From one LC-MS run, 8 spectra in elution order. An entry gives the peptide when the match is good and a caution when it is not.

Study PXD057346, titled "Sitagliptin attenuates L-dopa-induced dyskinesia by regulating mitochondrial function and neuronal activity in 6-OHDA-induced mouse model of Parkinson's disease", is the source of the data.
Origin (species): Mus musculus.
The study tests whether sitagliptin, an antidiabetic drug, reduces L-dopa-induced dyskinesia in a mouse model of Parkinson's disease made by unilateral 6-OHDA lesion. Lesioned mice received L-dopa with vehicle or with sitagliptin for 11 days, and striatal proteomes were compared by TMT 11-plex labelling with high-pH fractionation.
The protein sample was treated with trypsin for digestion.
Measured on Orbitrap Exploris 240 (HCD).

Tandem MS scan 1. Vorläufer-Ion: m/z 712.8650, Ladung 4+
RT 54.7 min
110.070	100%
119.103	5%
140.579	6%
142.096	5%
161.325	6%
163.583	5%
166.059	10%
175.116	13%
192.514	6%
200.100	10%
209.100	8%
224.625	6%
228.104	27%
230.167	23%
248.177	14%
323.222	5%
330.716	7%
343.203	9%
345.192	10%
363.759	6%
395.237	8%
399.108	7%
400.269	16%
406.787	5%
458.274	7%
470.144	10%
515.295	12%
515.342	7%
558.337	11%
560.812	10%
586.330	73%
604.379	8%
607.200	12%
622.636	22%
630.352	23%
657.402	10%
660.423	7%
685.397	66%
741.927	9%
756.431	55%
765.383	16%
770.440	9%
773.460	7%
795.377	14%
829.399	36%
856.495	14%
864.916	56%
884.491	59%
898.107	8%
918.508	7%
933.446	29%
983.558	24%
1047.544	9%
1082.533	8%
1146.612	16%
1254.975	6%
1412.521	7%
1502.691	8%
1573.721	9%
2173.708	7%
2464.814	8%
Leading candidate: (tmt)-DLGAVAQVHAEN(-nh3)GDIVEEEQK(tmt)R (70%); or other (30%)
Peak assignments: 175.116 -> y1, 660.423 -> y3, 330.716 -> y3^2, 395.237 -> y4^2, 918.508 -> y5, 1047.544 -> y6, 1146.612 -> y7, 630.352 -> y8^2, 829.399 -> y12^2, 864.916 -> y13^2, 933.446 -> y14^2, 622.636 -> y14^3, 1082.533 -> y17^2, 345.192 -> b1, 458.274 -> b2, 515.295 -> b3, 586.330 -> b4, 685.397 -> b5, 756.431 -> b6, 884.491 -> b7, 983.558 -> b8, 560.812 -> b9^2, 795.377 -> b14^2, 515.342 -> y2-17, 558.337 -> a4, 657.402 -> a5, 856.495 -> a7, 200.100 -> AQ internal, 209.100 -> HA internal, 399.108 -> EN(-nh3)GD internal, 110.070 -> imm H, 230.167 -> intact tag

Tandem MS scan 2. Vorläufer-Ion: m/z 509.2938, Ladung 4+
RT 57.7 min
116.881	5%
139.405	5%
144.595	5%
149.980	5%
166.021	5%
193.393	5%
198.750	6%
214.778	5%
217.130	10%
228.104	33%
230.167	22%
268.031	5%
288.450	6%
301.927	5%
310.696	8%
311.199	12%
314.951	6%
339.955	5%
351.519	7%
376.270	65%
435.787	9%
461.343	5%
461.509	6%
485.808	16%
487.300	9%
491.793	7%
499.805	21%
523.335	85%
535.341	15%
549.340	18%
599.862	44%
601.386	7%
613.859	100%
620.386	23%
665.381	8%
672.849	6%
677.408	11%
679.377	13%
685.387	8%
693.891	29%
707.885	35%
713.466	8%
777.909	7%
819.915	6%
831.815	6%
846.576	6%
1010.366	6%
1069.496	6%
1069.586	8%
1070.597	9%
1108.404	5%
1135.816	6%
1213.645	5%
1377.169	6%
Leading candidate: (tmt)-KELIREVEMGPFK(tmt) (65%); or K(tmt)ELIREVEMGPFK(tmt) (35%)
The site of the modification is ambiguous.
Peak assignments for the first candidate: 376.270 -> y1, 523.335 -> y2, 620.386 -> y3, 310.696 -> y3^2, 677.408 -> y4, 487.300 -> b2, 713.466 -> b4, 499.805 -> b6^2, 549.340 -> b7^2, 613.859 -> b8^2, 679.377 -> b9^2, 707.885 -> b10^2, 230.167 -> intact tag

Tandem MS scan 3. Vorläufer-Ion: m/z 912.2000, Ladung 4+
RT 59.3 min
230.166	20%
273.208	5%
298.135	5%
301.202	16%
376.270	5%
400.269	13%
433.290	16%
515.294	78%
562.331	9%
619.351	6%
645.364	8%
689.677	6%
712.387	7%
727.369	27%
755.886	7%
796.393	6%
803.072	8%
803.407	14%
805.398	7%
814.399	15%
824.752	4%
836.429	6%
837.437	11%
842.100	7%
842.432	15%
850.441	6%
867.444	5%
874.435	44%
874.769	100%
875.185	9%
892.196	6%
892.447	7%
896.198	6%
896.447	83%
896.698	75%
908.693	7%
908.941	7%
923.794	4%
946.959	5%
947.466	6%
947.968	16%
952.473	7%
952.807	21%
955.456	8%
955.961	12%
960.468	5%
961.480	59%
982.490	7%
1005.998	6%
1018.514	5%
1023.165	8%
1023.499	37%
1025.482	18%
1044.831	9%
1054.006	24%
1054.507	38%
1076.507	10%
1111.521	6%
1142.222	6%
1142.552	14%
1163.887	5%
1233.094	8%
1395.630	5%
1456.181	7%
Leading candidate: (tmt)-AVDPDSPAEASGLRAQDRIVEVN(deam)GVC(cam)M(ox)EGK(tmt) (40%); or other (60%)
Peak assignments: 376.270 -> y1, 433.290 -> y2, 562.331 -> y3, 1025.482 -> y7, 301.202 -> b1, 400.269 -> b2, 515.294 -> b3, 727.369 -> b5, 814.399 -> b6, 982.490 -> b8, 1111.521 -> b9, 955.456 -> b17^2, 803.072 -> b21^3, 874.435 -> b23^3, 645.364 -> y4-64, 805.398 -> y5-64, 961.480 -> y7-64, 1076.507 -> y8-64, 796.393 -> b6-18, 273.208 -> a1, 896.198 -> prec-64^4, 298.135 -> PAE internal, 230.166 -> intact tag, 803.407 -> b21^3 M+1, 874.769 -> b23^3 M+1, 955.961 -> b17^2 M+1

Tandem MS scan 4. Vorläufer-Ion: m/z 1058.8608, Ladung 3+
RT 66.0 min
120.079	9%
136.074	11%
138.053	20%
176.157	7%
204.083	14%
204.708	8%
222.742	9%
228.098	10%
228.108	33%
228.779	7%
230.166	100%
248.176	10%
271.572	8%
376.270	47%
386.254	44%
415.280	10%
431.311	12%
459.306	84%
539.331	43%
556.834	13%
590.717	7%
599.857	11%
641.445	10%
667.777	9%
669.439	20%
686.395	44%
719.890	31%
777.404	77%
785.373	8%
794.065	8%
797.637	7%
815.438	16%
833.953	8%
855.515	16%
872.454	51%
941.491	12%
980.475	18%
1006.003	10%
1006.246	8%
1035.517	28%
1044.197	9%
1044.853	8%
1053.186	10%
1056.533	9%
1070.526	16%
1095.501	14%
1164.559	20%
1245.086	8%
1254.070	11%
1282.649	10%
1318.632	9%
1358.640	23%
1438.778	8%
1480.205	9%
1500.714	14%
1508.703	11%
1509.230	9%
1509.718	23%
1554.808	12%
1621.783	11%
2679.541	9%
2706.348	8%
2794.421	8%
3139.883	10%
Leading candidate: TK(tmt)PIWTRNPDDITNEEYGEFYK(tmt) (98%)
Peak assignments: 376.270 -> y1, 539.331 -> y2, 686.395 -> y3, 815.438 -> y4, 872.454 -> y5, 1035.517 -> y6, 1164.559 -> y7, 1508.703 -> y10, 1621.783 -> y11, 1358.640 -> y20^2, 459.306 -> b2, 669.439 -> b4, 855.515 -> b5, 556.834 -> b7^2, 1438.778 -> b10, 719.890 -> b10^2, 777.404 -> b11^2, 833.953 -> b12^2, 941.491 -> b14^2, 1006.003 -> b15^2, 1070.526 -> b16^2, 1245.086 -> b19^2, 1318.632 -> b20^2, 431.311 -> a2, 641.445 -> a4, 1053.186 -> prec-17^3, 120.079 -> imm F, 136.074 -> imm Y, 230.166 -> intact tag

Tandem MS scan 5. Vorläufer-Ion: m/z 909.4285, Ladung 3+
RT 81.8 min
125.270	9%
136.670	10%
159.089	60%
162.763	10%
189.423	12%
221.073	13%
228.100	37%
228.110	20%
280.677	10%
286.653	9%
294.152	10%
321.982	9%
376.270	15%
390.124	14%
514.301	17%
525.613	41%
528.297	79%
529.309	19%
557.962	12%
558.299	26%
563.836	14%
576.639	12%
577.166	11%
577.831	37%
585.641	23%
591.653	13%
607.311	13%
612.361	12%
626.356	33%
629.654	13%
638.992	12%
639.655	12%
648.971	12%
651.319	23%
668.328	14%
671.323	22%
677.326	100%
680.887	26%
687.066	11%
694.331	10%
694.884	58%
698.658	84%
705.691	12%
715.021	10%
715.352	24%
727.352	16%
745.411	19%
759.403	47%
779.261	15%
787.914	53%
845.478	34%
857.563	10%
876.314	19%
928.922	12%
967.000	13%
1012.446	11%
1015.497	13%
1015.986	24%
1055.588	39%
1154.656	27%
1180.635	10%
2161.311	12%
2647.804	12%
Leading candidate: (tmt)-ALDRLQEVPHEGPM(ox)C(cam)DLLWSD (85%); or other (15%)
Peak assignments: 221.073 -> y2, 529.309 -> b3, 1055.588 -> b7, 528.297 -> b7^2, 1154.656 -> b8, 577.831 -> b8^2, 626.356 -> b9^2, 694.884 -> b10^2, 759.403 -> b11^2, 787.914 -> b12^2, 159.089 -> imm W

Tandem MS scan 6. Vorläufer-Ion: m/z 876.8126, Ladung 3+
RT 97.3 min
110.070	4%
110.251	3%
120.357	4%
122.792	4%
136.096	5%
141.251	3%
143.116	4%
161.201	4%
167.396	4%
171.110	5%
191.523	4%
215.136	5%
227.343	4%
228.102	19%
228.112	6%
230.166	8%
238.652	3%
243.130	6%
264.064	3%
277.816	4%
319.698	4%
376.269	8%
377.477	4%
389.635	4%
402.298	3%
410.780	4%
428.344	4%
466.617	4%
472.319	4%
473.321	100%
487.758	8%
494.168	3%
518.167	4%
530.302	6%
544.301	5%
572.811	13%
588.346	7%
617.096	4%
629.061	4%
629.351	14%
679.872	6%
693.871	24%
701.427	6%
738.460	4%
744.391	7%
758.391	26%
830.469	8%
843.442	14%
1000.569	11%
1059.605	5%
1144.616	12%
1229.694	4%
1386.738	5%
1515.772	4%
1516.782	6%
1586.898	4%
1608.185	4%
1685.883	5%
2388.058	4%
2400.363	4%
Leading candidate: (tmt)-RPFTQN(deam)LGLEELGIELDPK(tmt) (75%); or (tmt)-RPFTQ(deam)NLGLEELGIELDPK(tmt) (20%)
The site of the modification is ambiguous.
Peak assignments for the first candidate: 376.269 -> y1, 473.321 -> y2, 588.346 -> y3, 701.427 -> y4, 830.469 -> y5, 1000.569 -> y7, 487.758 -> b6^2, 544.301 -> b7^2, 1144.616 -> b8, 572.811 -> b8^2, 629.351 -> b9^2, 1386.738 -> b10, 693.871 -> b10^2, 1515.772 -> b11, 758.391 -> b11^2, 1685.883 -> b13, 843.442 -> b13^2, 143.116 -> LG-28 internal, 171.110 -> LG internal, 215.136 -> LE-28 internal, 243.130 -> LE internal, 230.166 -> intact tag, 1516.782 -> b11 M+1

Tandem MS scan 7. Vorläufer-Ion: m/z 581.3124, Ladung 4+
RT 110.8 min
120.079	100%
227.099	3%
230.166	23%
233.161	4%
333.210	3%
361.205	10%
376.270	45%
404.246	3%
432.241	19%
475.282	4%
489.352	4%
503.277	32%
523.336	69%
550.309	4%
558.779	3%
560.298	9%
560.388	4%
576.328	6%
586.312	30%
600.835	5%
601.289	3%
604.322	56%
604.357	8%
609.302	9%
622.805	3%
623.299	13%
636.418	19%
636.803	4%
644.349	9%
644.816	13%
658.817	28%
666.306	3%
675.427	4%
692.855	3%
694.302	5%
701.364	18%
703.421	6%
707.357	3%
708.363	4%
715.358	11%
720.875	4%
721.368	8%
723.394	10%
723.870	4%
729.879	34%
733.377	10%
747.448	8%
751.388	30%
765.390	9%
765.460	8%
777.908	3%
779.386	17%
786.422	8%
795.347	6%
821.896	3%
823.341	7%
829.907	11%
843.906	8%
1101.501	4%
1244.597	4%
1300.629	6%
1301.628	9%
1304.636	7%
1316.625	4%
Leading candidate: no confident match

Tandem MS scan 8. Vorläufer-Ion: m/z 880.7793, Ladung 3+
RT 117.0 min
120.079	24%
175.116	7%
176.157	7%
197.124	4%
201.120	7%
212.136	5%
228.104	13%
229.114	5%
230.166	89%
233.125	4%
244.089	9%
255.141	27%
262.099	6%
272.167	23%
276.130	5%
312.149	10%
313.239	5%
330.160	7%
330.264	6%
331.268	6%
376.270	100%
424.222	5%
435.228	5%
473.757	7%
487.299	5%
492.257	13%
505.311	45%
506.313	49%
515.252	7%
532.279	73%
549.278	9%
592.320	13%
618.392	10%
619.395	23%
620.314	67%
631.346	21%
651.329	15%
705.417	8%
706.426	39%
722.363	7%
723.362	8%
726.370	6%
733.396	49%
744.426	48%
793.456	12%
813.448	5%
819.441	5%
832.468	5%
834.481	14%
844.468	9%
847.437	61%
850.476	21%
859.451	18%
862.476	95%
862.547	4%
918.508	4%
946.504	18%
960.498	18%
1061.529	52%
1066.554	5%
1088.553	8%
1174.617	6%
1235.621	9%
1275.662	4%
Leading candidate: (tmt)-FDGALNVDLTEFQTN(deam)LVPYPR via the M+1 peak (90%)
Peak assignments: 175.116 -> y1, 272.167 -> y2, 435.228 -> y3, 532.279 -> y4, 631.346 -> y5, 744.426 -> y6, 859.451 -> y7, 960.498 -> y8, 1088.553 -> y9, 1235.621 -> y10, 492.257 -> b2, 549.278 -> b3, 620.314 -> b4, 733.396 -> b5, 847.437 -> b6, 946.504 -> b7, 1061.529 -> b8, 1174.617 -> b9, 1275.662 -> b10, 255.141 -> y2-17, 515.252 -> y4-17, 592.320 -> a4, 819.441 -> a6, 918.508 -> a7, 197.124 -> VP internal, 201.120 -> DL-28 internal, 229.114 -> DL internal, 244.089 -> DGA internal, 276.130 -> FQ internal, 312.149 -> DLT-18 internal, 330.160 -> DLT internal, 120.079 -> imm F, 230.166 -> intact tag